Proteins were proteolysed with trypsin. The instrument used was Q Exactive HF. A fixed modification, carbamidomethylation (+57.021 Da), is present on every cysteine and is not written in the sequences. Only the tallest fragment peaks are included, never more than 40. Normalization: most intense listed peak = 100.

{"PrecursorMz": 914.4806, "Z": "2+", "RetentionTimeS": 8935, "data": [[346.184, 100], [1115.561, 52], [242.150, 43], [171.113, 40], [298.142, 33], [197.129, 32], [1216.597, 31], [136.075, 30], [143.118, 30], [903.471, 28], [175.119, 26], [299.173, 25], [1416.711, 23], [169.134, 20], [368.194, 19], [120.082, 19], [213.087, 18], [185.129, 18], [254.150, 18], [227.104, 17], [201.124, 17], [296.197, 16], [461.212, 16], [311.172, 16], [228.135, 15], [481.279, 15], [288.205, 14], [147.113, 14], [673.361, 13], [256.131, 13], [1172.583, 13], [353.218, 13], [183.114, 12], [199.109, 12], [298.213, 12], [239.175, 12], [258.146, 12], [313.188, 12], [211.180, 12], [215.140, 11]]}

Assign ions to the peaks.
175.119 y1; 346.184 y3; 461.212 y4; 673.361 y6; 903.471 y8; 1115.561 y10; 1216.597 y11; 1416.711 y13; 171.113 b2; 242.150 b3; 299.173 b4; 481.279 b6-H2O; 143.118 a2; 183.114 internal-LS-H2O; 197.129 internal-IT-H2O; 199.109 internal-TP; 201.124 internal-LS; 213.087 internal-PD; 215.140 internal-IT; 228.135 internal-VAG; 258.146 internal-GLS

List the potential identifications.
AVAGLSITPDMVLVDGNR - 90%